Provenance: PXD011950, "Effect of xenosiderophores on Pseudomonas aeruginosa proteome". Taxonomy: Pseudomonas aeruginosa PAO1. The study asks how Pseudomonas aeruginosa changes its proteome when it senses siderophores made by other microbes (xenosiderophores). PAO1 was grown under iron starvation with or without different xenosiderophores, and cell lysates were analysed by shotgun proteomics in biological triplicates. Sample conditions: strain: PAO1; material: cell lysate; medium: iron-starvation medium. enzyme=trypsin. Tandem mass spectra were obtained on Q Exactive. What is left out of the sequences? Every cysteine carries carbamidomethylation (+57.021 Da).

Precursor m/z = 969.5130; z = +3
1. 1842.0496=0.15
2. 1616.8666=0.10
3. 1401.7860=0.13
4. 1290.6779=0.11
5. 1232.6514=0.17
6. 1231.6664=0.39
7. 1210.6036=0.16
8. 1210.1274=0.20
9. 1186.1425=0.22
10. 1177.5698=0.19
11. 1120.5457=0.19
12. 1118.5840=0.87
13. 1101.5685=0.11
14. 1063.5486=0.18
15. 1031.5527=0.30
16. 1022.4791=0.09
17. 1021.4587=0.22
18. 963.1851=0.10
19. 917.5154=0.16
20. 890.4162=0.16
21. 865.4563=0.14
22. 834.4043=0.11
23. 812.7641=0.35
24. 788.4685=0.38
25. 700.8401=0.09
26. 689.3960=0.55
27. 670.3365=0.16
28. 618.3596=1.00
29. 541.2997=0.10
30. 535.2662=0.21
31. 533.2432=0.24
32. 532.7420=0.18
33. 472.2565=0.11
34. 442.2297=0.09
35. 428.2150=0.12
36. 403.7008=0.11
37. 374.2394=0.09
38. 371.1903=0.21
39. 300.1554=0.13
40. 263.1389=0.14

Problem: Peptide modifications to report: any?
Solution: No, nothing to report.

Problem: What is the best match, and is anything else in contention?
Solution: VAEQLEYGMVGINTGLISNEVAPFGGIK, probability 90%

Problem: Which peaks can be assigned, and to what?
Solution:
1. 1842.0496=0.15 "?"
2. 1616.8666=0.10 "y16"
3. 1401.7860=0.13 "y14"
4. 1290.6779=0.11 "?"
5. 1232.6514=0.17 "?"
6. 1231.6664=0.39 "y12"
7. 1210.6036=0.16 "?"
8. 1210.1274=0.20 "?"
9. 1186.1425=0.22 "?"
10. 1177.5698=0.19 "b11"
11. 1120.5457=0.19 "b10"
12. 1118.5840=0.87 "y11"
13. 1101.5685=0.11 "y11-NH3"
14. 1063.5486=0.18 "?"
15. 1031.5527=0.30 "y10"
16. 1022.4791=0.09 "?"
17. 1021.4587=0.22 "b9"
18. 963.1851=0.10 "?"
19. 917.5154=0.16 "y9"
20. 890.4162=0.16 "b8"
21. 865.4563=0.14 "?"
22. 834.4043=0.11 "?"
23. 812.7641=0.35 "?"
24. 788.4685=0.38 "y8"
25. 700.8401=0.09 "?"
26. 689.3960=0.55 "y7"
27. 670.3365=0.16 "b6"
28. 618.3596=1.00 "y6"
29. 541.2997=0.10 "b5"
30. 535.2662=0.21 "?"
31. 533.2432=0.24 "?"
32. 532.7420=0.18 "?"
33. 472.2565=0.11 "int. PFGGI"
34. 442.2297=0.09 "int. AEQL"
35. 428.2150=0.12 "b4"
36. 403.7008=0.11 "?"
37. 374.2394=0.09 "y4"
38. 371.1903=0.21 "int. EQL"
39. 300.1554=0.13 "b3"
40. 263.1389=0.14 "?"

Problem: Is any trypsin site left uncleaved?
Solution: Zero missed sites.

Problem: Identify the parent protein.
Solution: Glutarate-semialdehyde dehydrogenase (davD, Q9I6M5), residues 429 to 456.

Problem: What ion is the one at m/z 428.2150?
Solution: The annotation at m/z 428.2150 is b4, which stands for the first 4 residues (VAEQ), charge 1+.

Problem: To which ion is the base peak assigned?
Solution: The signal at m/z 618.3596 is annotated y6: the last 6 residues (PFGGIK), charge 1+.